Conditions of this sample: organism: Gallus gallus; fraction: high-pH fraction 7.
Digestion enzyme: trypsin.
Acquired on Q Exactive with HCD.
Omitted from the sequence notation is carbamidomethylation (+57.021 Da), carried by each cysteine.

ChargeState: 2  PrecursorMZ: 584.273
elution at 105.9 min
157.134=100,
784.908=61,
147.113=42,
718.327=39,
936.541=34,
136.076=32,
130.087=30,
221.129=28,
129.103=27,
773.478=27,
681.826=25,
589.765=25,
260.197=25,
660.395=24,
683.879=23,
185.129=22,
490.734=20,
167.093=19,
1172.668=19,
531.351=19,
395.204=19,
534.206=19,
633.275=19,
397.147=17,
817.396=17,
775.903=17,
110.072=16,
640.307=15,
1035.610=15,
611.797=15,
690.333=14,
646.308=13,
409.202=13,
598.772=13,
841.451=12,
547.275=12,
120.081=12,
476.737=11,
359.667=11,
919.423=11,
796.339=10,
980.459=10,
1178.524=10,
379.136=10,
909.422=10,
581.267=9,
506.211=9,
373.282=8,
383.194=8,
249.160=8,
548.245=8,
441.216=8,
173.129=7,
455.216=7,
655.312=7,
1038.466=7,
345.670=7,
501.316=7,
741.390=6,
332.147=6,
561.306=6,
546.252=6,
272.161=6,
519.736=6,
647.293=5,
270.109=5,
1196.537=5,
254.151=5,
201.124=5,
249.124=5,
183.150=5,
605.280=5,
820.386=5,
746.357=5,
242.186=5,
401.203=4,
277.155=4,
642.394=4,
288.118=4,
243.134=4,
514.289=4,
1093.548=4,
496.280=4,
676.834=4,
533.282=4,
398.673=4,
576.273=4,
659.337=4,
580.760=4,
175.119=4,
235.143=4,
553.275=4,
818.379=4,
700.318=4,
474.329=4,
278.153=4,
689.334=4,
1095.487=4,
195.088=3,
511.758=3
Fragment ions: 120.081 imm. F | 129.103 y1-H2O | 130.087 y1-NH3 | 136.076 imm. Y | 147.113 y1 | 221.129 a2 | 249.124 b2 | 278.153 y2 | 441.216 y3 | 689.334 y5 | 818.379 y6 | 919.423 y7
Matches: {"TFTETFYMK": "moderate, 80%"}
Measured neutral mass: 1166.531 Da